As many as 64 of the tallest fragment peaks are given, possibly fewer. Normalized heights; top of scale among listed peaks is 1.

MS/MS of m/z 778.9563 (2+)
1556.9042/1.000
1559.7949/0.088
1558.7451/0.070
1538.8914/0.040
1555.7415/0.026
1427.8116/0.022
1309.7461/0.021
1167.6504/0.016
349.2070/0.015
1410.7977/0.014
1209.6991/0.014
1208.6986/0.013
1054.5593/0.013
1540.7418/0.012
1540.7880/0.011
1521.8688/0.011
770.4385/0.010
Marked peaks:
* 349.2070 = y3
* 770.4385 = p-NH3^2
* 1167.6504 = y10-H2O
* 1208.6986 = b11
* 1209.6991 = b11+i
* 1309.7461 = b12
* 1410.7977 = b13
* 1556.9042 = p
Likeliest peptide: KSGVPREEIVLTTK (60%); anything else (40%)

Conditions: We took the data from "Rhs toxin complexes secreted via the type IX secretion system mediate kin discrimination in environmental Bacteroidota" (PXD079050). Sampled organism(s): Chryseobacterium nematophagum. Experimental condition: material: culture supernatant (secreted proteins); time: overnight culture; extract: TCA precipitation. Enzyme: trypsin. Analysis was carried out on timsTOF HT.